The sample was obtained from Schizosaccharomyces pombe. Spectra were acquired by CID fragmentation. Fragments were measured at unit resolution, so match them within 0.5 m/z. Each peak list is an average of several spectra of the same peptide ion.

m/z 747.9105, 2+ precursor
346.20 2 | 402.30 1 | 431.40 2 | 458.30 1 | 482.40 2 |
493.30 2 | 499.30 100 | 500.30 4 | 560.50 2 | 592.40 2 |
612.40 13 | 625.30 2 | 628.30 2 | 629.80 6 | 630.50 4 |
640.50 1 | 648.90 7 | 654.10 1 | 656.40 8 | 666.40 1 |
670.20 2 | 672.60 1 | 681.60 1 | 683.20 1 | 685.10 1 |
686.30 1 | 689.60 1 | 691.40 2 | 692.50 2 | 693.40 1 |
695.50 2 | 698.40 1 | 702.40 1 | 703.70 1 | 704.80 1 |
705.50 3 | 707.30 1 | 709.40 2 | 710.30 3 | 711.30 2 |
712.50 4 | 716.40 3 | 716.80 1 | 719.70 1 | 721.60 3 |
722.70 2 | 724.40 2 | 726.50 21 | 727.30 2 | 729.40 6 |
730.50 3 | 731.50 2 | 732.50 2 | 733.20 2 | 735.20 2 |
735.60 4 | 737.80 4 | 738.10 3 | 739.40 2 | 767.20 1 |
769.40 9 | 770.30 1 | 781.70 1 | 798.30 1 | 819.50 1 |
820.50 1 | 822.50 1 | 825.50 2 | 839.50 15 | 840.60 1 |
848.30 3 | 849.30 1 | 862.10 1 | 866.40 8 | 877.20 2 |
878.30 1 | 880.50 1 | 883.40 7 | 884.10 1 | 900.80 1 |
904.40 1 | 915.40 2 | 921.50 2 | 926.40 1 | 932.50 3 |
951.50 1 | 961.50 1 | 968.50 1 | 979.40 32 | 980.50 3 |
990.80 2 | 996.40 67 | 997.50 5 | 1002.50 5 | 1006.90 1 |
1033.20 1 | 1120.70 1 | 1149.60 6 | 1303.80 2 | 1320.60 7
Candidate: VVM[Oxidation]FYLNLPNIR (firm)
PTMs: oxidation on M3; Molecular formula: C70H111N17O17S; Explained intensity: 68%; Backbone bonds with an ion: 8 of 11; Protein match: Aspartate--tRNA ligase, cytoplasmic (dps1, O74407); Taxon: Schizosaccharomyces pombe
Peak annotations: 499.30: y4; 996.40: b8; 979.40: b8-NH3; 726.50: y6; 839.50: y7; 612.40: y5; 769.40: b6; 656.40: b5; 866.40: b7-NH3; 648.90: y10++; 883.40: b7; 1320.60: b11; 1149.60: y9; 1002.50: y8; 997.50: b8 M+1; 500.30: y4 M+1; 980.50: b8-NH3 M+1; 840.60: y7 M+1; 770.30: b6 M+1